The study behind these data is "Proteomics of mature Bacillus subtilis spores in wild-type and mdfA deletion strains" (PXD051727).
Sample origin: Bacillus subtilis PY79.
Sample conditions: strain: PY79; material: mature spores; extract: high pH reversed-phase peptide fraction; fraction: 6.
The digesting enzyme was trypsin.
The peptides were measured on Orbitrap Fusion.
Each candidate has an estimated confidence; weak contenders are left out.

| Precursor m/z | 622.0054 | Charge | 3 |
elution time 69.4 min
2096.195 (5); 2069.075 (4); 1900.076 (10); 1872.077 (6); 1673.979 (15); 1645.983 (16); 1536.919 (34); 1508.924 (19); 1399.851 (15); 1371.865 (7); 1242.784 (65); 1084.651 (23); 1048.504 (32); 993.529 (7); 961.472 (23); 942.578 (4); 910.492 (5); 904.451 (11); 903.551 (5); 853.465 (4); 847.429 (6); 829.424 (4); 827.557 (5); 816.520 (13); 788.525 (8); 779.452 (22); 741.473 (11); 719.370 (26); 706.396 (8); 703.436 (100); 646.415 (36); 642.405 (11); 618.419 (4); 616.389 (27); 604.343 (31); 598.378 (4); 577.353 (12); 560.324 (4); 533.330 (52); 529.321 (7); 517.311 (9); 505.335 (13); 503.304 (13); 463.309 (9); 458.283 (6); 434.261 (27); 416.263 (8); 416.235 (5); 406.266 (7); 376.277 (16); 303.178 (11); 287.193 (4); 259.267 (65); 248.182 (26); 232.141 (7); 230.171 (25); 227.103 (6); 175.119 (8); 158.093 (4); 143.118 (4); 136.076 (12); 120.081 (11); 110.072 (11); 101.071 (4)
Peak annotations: 101.071 (imm(Q)), 120.081 (imm(F)), 158.093 (y1-17), 175.119 (y1), 230.171 (tag ion), 232.141 (y2), 287.193 (b1), 303.178 (y3), 406.266 (a2), 416.263 (y4), 434.261 (b2), 505.335 (a3), 517.311 (y5), 533.330 (b3), 604.343 (y6), 618.419 (a4), 646.415 (b4), 703.436 (b5), 719.370 (y7), 788.525 (a6), 816.520 (b6), 829.424 (y8-18), 847.429 (y8), 903.551 (b7), 904.451 (y9), 961.472 (y10), 1048.504 (y11)
Putative peptide: [TMT6plex]-GFVLGISGGQDSTLAGR
Posterior probability: 90%
Next best: none
Modified residues: a TMT 6/10/11-plex tag on the N-terminus
Chemical formula: C78[13C]4H135N22[15N]O26
Calculated monoisotopic mass: 1863.0053 Da
Matched intensity: 48%
Backbone bonds with an ion: 16 of 16
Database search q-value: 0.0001
Organism: Bacillus subtilis
Neutral mass: 1862.994 Da
Residues the ladder does not order: none
Apparently also in the isolation window: [TMT6plex]-TATIYMTFENSK[TMT6plex], 3+, precursor 622.00. Ions: 376.277 (y1), 463.309 (y2), 503.304 (b3), 577.353 (y3), 616.389 (b4), 706.396 (y4), 779.452 (b5), 853.465 (y5), 910.492 (b6)